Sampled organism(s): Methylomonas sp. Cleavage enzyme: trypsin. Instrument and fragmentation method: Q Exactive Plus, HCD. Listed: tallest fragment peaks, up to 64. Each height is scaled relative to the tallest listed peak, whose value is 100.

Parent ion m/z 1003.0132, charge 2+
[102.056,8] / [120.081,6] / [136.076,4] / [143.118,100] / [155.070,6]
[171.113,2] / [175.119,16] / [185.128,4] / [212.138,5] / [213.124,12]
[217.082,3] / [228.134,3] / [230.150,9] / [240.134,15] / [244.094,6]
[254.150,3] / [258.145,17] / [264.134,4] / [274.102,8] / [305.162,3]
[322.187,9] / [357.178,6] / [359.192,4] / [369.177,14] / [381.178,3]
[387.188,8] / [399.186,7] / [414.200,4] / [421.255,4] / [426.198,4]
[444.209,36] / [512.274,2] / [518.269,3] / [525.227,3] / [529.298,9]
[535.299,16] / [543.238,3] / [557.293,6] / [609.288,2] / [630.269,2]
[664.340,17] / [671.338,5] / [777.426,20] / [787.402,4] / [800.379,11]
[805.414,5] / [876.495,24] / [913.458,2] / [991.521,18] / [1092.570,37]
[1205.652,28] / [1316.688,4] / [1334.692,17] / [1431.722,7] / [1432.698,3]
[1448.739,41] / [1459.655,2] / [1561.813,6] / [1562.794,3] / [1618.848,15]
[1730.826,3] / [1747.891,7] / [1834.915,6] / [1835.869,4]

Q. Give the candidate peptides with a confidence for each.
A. [Carbamidomethyl]-LSEGINELTDVIENVFR
Chance of being right: 85%
Other possibilities: none close

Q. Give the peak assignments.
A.
102.056 imm E
120.081 imm F
143.118 a1
171.113 b1
175.119 y1
217.082 internal-SE
228.134 internal-IN
230.150 a2
240.134 b2-H2O
244.094 internal-NE
258.145 b2
274.102 internal-SEG
305.162 y2-NH3
322.187 y2
357.178 internal-INE
359.192 a3
369.177 b3-H2O
387.188 b3
414.200 internal-EGIN
421.255 y3
426.198 b4-H2O
444.209 b4
518.269 y4-NH3
529.298 a5
535.299 y4
557.293 b5
664.340 y5
671.338 b6
777.426 y6
800.379 b7
876.495 y7
913.458 b8
991.521 y8
1092.570 y9
1205.652 y10
1316.688 y11-H2O
1334.692 y11
1431.722 y12-NH3
1448.739 y12
1561.813 y13
1618.848 y14
1747.891 y15
1834.915 y16

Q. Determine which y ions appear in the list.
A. y1, y2, y3, y4, y5, y6, y7, y8, y9, y10, y11, y12, y13, y14, y15 and y16.